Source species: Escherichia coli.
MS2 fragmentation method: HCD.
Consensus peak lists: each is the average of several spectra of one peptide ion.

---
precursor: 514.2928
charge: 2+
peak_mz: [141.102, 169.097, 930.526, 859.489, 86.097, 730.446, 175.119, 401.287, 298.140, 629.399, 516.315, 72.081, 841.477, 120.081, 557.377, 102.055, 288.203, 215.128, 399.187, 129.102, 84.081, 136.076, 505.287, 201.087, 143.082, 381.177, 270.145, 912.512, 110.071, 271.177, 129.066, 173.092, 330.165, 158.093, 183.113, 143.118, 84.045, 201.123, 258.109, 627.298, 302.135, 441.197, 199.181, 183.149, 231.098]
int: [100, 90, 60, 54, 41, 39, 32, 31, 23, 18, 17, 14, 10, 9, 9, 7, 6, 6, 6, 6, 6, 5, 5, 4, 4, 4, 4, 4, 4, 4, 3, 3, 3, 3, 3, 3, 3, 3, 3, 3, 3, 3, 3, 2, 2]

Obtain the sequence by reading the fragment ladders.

Precursor (2+) at m/z 514.2928: neutral mass 1026.571 Da.

From the C-terminus, the y series, with water plus one proton (19.018) as its origin:
y1 175.119: +156.101 = R
y2 288.203: +113.084 = L/I
y3 401.287: +113.084 = L/I
y4 516.315: +115.028 = D
y5 629.399: +113.084 = L/I
y6 730.446: +101.047 = T
y7 859.489: +129.043 = E
y8 930.526: +71.037 = A
The gap from the last y ion to the whole peptide (MH+) is 97.05, which corresponds to P

Take a proton (1.007) as the start and read the b series from the N-terminus:
b2 169.097: +168.090 = a gap (could be A + P, in either order)
b3 298.140: +129.043 = E
b4 399.187: +101.047 = T
b6 627.298: +228.111 = a gap (could be D + L/I, or E + V, or M + P, in either order)
Between the last b ion and the whole peptide (MH+ - H2O): 382.27 = an open gap

Match: PAETLDLIR, calculated mass 1026.571 Da. Caveat: nothing in these steps tells L from I.

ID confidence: 99%
Labelled peaks: {"175.119": "y1", "288.203": "y2", "401.287": "y3", "516.315": "y4", "629.399": "y5", "730.446": "y6", "859.489": "y7", "930.526": "y8", "169.097": "b2", "298.140": "b3", "399.187": "b4", "627.298": "b6", "158.093": "y1-NH3", "271.177": "y2-NH3", "841.477": "y7-H2O", "912.512": "y8-H2O", "381.177": "b4-H2O", "141.102": "a2", "270.145": "a3", "505.287": "precursor-H2O++", "173.092": "internal AE-CO", "201.087": "internal AE", "231.098": "internal ET", "302.135": "internal AET", "330.165": "internal TLD", "84.045": "imm. E-H2O", "86.097": "imm. L/I", "102.055": "imm. E"}